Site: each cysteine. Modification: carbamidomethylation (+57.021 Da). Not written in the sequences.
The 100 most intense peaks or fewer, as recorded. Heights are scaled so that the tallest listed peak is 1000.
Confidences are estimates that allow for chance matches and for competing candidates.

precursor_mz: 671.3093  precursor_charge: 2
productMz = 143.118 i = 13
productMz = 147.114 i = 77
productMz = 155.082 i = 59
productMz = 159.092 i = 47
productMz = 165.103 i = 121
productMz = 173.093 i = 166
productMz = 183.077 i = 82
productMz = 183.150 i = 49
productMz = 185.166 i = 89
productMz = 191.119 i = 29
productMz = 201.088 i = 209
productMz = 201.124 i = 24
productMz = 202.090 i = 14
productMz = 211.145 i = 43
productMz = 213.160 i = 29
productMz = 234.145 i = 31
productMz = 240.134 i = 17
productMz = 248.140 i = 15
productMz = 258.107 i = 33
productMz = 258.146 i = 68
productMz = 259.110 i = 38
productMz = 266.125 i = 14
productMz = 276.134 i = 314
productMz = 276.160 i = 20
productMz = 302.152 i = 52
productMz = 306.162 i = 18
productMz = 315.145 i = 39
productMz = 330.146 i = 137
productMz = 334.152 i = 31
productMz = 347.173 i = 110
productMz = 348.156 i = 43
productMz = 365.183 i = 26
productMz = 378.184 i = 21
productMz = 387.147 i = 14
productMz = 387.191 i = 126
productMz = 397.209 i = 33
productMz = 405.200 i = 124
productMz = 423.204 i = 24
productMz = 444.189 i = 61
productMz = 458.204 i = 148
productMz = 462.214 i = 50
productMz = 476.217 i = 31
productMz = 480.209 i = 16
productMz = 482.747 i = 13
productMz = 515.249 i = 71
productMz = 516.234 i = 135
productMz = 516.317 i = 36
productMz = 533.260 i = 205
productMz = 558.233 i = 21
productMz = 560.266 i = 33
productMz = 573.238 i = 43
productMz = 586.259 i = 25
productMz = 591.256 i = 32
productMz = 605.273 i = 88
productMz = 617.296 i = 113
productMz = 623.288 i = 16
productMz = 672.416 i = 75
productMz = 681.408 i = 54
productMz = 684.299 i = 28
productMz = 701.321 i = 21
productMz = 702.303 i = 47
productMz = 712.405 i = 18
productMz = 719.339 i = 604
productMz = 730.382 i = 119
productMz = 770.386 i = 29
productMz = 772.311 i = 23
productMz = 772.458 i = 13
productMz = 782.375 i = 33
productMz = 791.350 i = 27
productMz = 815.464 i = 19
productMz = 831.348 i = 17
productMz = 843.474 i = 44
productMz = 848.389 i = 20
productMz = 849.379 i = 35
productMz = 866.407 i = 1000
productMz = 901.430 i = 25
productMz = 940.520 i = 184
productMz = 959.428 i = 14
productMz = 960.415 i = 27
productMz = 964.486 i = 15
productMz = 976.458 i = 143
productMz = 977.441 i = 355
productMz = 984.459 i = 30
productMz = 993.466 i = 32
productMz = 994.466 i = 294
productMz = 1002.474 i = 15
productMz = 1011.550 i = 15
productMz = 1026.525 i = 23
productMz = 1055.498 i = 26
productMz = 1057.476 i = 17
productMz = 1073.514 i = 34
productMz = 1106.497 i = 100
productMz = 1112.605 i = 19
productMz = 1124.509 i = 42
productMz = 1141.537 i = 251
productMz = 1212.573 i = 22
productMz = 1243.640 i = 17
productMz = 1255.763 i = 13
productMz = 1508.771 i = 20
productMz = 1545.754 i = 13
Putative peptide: EAFQFWQEEK
Reliability: very strong
Chemical formula: C63H84N14O19; Intensity explained: 70%; Cleavages seen: 9 of 9; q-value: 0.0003; Protein's organism: Enterobacter cloacae; Precursor neutral mass: 1340.604 Da
Peaks accounted for: 147.11 y1, 159.09 imm. W, 173.09 a2, 183.08 b2-18, 201.09 b2, 202.09 b2 iso1, 248.14 int FQ-28, 258.11 int QE, 258.15 y2-18, 276.13 int FQ, 276.16 y2, 315.15 int WQ, 330.15 b3-18, 347.17 int AFQ, 348.16 b3, 387.19 y3-18, 405.20 y3, 423.20 int FQF, 444.19 int WQE, 458.20 b4-18, 462.21 int QFW, 476.22 b4, 515.25 y4-18, 516.23 y4-17, 533.26 y4, 591.26 int FWQE, 605.27 b5-18, 623.29 b5, 719.34 y5, 791.35 b6-18, 849.38 y6-17, 866.41 y6, 976.46 y7-18, 977.44 y7-17, 994.47 y7, 1124.51 y8-17, 1141.54 y8, 1212.57 y9

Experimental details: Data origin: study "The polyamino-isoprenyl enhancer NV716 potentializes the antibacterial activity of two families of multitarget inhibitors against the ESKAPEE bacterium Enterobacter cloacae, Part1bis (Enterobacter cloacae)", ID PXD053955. Sample from Enterobacter cloacae. Experimental condition: strain: ATCC 23355; material: cell lysate; extract: streptavidin enrichment of click-labelled proteins. Enzymatic digestion was performed using trypsin. Instrument of acquisition: Q Exactive Plus. The software merged each recognised isotope cluster into one peak at charge 1.